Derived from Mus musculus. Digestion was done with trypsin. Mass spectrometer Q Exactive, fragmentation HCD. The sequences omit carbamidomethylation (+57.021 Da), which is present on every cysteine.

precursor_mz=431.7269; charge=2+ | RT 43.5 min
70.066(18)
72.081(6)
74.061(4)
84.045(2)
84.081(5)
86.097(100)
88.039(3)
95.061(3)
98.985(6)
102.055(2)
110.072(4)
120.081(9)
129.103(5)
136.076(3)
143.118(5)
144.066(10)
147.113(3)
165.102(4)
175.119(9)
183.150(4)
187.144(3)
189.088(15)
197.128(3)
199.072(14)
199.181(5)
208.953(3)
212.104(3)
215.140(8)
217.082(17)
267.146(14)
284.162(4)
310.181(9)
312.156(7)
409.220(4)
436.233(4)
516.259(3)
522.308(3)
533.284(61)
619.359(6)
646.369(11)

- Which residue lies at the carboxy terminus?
  R (arginine).

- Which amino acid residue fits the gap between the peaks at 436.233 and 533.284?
  Subtraction gives 97.051, which matches the residue mass of proline (P) (97.053).

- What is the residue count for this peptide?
  Its length is 7 residues.

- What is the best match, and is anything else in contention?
  DTLPNFR (confidence 98%)

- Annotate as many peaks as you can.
  70.066 = imm. P, 74.061 = imm. T, 86.097 = imm. L/I, 88.039 = a1, 120.081 = imm. F, 175.119 = y1, 187.144 = int TL-CO, 189.088 = a2, 197.128 = int TL-H2O, 199.072 = b2-H2O, 212.104 = int PN, 215.140 = int TL, 217.082 = b2, 267.146 = y4^2, 312.156 = b3-H2O, 436.233 = y3, 516.259 = y4-NH3, 533.284 = y4, 646.369 = y5

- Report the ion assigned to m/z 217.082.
  m/z 217.082: b2, the first 2 residues (DT), charge 1+.

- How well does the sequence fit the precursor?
  By calculation the m/z is 431.7245, which means an error of +5.5 ppm.